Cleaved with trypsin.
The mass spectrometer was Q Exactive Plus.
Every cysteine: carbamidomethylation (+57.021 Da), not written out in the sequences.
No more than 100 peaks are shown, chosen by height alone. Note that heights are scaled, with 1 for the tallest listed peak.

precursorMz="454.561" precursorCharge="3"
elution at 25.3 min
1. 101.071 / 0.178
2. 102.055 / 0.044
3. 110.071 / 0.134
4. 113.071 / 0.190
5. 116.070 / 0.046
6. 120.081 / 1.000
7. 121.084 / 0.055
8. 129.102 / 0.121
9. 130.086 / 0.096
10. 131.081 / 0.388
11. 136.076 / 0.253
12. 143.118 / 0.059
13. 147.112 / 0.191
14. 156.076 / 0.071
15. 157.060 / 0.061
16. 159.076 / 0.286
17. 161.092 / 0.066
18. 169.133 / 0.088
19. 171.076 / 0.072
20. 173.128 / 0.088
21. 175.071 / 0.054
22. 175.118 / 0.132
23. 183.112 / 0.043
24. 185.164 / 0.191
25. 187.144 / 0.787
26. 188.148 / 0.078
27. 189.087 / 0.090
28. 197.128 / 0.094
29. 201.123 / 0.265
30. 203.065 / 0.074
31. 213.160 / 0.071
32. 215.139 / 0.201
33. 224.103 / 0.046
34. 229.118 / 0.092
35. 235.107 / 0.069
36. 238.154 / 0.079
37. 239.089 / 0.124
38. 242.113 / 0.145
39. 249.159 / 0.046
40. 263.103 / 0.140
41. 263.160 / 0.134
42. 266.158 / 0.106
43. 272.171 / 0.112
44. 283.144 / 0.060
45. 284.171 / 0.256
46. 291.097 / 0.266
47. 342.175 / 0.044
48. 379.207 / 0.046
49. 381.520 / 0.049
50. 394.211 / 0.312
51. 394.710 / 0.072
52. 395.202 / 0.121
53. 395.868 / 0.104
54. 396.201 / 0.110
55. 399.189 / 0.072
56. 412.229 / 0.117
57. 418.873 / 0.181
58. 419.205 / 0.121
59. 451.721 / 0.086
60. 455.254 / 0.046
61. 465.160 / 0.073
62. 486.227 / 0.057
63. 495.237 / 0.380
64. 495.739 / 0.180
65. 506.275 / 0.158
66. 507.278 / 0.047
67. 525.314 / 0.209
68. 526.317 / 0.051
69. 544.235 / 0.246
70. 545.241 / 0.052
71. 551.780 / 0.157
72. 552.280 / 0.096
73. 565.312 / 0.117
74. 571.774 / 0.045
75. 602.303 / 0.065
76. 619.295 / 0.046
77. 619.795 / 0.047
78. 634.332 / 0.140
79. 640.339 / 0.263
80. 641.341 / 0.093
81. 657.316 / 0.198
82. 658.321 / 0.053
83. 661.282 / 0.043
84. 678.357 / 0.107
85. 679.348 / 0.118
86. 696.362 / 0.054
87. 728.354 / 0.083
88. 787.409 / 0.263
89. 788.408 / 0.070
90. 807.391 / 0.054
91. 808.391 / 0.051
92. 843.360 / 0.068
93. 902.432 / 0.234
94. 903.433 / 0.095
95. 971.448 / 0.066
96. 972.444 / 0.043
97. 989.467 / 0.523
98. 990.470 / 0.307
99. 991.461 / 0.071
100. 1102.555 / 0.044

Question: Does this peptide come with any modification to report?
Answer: No, none.

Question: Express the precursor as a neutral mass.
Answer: Evaluating 3 × (m/z − 1.00728) gives 1360.661 Da.

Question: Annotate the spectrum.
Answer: 147.112: y1, 284.171: y2, 412.229: y3, 525.314: y4, 263.160: y4++, 640.339: y5, 787.409: y6, 394.211: y6++, 902.432: y7, 451.721: y7++, 989.467: y8, 495.237: y8++, 1102.555: y9, 551.780: y9++, 602.303: y10++, 159.076: b2, 129.102: y1-H2O, 130.086: y1-NH3, 395.202: y3-NH3, 971.448: y8-H2O, 486.227: y8-H2O++, 242.113: b3-H2O, 131.081: a2, 161.092: int ST-CO, 171.076: int ST-H2O, 173.128: int LS-CO, 175.071: int SD-CO, 183.112: int LS-H2O, 187.144: int TL-CO, 189.087: int ST, 197.128: int TL-H2O, 201.123: int LS, 203.065: int SD, 215.139: int TL, 229.118: int DI, 235.107: int DF-CO, 263.103: int DF, 379.207: int IQH, 465.160: int SDFD, 101.071: imm(Q), 110.071: imm(H), 120.081: imm(F), 121.084: imm(F) M+1, 188.148: int TL-CO M+1, 394.710: y6++ M+1, 495.739: y8++ M+1, 526.317: y4 M+1, 552.280: y9++ M+1, 641.341: y5 M+1, 788.408: y6 M+1, 903.433: y7 M+1, 972.444: y8-H2O M+1, 990.470: y8 M+1

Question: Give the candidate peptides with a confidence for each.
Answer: ASTLSDFDIQHK
Confidence: 0.99
Also possible: n/a

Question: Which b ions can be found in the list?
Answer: b2.

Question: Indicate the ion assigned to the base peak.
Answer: The ion imm(F) gives the peak at m/z 120.081; it corresponds to the immonium ion of phenylalanine.